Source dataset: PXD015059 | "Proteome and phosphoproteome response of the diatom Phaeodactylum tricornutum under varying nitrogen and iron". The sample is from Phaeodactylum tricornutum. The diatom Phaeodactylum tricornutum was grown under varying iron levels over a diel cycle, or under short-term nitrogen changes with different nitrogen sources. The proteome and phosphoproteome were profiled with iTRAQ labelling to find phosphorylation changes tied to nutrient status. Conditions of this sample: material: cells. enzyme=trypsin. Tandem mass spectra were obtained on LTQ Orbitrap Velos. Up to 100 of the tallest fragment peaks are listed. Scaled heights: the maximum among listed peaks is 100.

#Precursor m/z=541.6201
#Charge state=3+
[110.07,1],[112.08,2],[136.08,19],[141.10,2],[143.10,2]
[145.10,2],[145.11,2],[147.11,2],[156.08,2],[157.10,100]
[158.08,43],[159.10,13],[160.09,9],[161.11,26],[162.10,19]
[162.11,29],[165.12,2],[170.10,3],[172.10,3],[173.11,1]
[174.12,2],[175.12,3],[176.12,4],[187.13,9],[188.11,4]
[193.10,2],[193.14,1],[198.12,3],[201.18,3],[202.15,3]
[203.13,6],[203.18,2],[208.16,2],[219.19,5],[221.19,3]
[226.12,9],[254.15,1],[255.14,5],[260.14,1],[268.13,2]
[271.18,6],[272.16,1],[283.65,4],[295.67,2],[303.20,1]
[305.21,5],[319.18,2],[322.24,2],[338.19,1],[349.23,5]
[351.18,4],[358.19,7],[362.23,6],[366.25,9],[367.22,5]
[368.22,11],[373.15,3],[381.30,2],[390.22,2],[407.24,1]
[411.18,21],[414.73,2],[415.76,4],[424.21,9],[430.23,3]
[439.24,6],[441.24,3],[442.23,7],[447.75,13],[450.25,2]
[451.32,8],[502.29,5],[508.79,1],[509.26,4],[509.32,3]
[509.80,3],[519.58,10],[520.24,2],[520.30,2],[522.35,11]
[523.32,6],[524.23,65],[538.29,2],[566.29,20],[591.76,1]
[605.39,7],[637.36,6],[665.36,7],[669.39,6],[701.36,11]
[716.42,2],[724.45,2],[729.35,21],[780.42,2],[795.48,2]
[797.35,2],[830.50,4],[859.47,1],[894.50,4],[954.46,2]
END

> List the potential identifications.
(itraq8)-GM(ox)GYPQM(ox)AK(itraq8)
Probability: 99%

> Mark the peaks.
Imm-Y 136.08
cleaved tag 305.21
b1 362.23
y5-CH4SO 2+ 415.76
y5-NH3 2+ 439.24
y5 2+ 447.75
y1 451.32
b3-CH4SO 502.29
b2 509.26
y2 522.35
a3 538.29
b3 566.29
y3-CH4SO 605.39
b4-CH4SO 665.36
y3 669.39
a4 701.36
b4 729.35
y4-NH3 780.42
y5-CH4SO 830.50
y5 894.50
b6 954.46

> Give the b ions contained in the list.
b1, b2, b3, b4 and b6.

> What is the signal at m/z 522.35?
m/z: 522.35 | Ion: y2 | Description: the last 2 residues (AK), charge 1+

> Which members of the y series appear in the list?
y1, y2, y3 and y5.

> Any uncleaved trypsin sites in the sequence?
No missed cleavages.